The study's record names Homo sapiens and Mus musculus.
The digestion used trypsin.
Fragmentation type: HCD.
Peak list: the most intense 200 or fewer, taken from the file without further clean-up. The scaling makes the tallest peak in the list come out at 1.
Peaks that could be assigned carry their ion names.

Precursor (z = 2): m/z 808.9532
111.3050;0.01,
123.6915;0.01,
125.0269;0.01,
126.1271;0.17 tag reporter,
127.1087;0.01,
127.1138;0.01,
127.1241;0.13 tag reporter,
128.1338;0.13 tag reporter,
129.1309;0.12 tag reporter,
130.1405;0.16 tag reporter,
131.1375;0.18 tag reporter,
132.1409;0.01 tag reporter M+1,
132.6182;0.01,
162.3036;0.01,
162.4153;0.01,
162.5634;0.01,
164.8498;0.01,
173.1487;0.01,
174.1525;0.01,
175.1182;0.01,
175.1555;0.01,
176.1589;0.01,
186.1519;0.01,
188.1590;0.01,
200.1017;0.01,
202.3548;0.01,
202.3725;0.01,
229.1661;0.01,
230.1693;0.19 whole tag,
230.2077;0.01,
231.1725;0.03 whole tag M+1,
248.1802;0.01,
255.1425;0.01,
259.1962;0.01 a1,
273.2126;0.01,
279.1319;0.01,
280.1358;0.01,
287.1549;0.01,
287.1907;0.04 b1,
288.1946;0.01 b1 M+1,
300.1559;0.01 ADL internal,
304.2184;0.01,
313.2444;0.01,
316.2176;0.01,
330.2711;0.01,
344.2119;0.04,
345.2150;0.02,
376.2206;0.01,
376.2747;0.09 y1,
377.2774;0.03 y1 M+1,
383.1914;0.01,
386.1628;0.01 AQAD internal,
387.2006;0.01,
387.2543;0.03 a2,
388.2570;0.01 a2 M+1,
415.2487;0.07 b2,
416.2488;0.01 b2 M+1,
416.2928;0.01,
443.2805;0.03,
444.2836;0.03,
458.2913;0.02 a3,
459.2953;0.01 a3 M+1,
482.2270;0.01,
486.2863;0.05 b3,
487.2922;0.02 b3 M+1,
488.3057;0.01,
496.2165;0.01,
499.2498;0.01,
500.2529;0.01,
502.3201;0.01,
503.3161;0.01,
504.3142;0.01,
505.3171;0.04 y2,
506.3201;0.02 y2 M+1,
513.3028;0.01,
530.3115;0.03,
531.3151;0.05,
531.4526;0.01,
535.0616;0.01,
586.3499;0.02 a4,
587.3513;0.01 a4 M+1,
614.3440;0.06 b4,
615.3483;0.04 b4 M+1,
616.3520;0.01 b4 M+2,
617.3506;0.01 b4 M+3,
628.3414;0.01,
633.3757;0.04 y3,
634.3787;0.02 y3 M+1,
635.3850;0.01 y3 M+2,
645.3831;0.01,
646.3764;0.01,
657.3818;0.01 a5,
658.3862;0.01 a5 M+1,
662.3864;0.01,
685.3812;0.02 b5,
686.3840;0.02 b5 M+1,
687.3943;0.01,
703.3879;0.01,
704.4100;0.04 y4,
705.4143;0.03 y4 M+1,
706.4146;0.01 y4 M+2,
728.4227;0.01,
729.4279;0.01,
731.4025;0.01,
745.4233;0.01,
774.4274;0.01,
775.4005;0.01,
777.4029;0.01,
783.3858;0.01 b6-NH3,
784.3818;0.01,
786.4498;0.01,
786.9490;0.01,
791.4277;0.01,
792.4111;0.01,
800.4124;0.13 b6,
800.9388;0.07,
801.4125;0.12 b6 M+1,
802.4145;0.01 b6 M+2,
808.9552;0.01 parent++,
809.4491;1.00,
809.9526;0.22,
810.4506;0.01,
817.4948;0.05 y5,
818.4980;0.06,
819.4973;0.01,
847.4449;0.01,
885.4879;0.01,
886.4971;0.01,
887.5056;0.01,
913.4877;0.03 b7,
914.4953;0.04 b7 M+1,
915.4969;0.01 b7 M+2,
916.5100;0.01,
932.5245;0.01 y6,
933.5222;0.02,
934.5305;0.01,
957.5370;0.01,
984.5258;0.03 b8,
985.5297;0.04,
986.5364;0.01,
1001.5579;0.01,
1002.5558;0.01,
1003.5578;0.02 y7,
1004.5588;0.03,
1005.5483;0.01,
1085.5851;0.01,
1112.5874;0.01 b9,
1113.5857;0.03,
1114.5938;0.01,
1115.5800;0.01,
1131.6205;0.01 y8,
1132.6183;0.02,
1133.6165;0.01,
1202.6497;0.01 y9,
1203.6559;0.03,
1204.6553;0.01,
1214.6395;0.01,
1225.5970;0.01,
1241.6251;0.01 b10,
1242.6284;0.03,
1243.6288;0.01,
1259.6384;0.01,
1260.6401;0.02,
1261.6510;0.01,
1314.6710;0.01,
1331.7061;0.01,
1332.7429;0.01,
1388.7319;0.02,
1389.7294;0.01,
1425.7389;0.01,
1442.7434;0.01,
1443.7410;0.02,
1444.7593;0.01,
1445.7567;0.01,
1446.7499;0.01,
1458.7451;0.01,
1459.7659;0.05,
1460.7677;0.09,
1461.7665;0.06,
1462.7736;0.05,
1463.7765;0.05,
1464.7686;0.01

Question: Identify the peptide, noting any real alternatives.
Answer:
#1 [TMT6plex]-GQAQADLAQEK[TMT6plex] | high, 99%

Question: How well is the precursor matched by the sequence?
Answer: That is an error of -1.0 ppm, since the calculated m/z is 808.9540.

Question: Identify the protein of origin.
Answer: Nuclear mitotic apparatus protein 1 (Numa1, E9Q7G0, Mus musculus), residues 1001 to 1011.

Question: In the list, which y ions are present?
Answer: y1, y2, y3, y4, y5, y6, y7, y8 and y9.